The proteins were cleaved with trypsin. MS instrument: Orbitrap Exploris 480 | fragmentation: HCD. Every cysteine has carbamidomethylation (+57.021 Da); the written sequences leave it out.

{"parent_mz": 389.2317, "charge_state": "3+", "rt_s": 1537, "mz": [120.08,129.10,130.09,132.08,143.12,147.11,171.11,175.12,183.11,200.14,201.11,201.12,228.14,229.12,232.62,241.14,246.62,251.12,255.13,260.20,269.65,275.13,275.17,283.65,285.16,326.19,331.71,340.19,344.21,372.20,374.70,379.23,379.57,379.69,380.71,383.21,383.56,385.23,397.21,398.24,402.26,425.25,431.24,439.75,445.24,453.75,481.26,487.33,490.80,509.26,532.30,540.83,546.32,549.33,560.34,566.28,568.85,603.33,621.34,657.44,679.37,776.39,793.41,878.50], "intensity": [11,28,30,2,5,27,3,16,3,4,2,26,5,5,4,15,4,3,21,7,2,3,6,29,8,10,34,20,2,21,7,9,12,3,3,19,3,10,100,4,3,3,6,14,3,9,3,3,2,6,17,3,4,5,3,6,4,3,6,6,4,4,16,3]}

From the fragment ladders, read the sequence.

Precursor m/z 389.2317, charge 3+, neutral mass 1164.673 Da.

y ions, from the C-terminus, starting at water plus a proton (19.018):
y1 147.11: +128.09 = K
y2 260.20: +113.09 = L/I
y4 487.33: +227.13 = possibly A + R, or L/I + N, or Q + V
y6 657.44: +170.11 = possibly A + V, or G + L/I
Final y -> MH+: 508.24 = an unassigned stretch

b ions, from the N-terminus, starting at a proton (1.007):
b 372.20: +371.19 = an unassigned stretch
b 509.26: +137.06 = H
b 566.28: +57.02 = G
b 679.37: +113.09 = L/I
b 793.41: +114.04 = N
From the final b ion to the whole peptide (MH+ minus water): 354.26 = an unassigned stretch

Between the cleavages of b 793.41 and y 260.20, by the precursor mass: 113.08 = L/I

Together the steps give {371.19}HGLNLLK, with each open stretch written as its mass. I and L are not distinguished.

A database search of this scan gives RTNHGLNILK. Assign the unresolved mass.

- RTN: calculated 371.192, observed 371.19
Its calculated mass is 1164.673 Da, and the precursor gives 1164.673.

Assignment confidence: 0.99
Fragment matches: 147.11 -> y1 | 260.20 -> y2 | 487.33 -> y4 | 657.44 -> y6 | 372.20 -> b3 | 509.26 -> b4 | 255.13 -> b4++ | 566.28 -> b5 | 283.65 -> b5++ | 679.37 -> b6 | 340.19 -> b6++ | 793.41 -> b7 | 397.21 -> b7++ | 453.75 -> b8++ | 129.10 -> y1-H2O | 130.09 -> y1-NH3 | 246.62 -> b4-NH3++ | 275.13 -> b5-NH3++ | 776.39 -> b7-NH3 | 445.24 -> b8-NH3++ | 344.21 -> a3 | 481.26 -> a4 | 383.56 -> p-NH3+++ | 143.12 -> GL-CO internal | 171.11 -> GL internal | 200.14 -> LN-CO internal | 228.14 -> LN internal | 285.16 -> GLN internal | 398.24 -> GLNI internal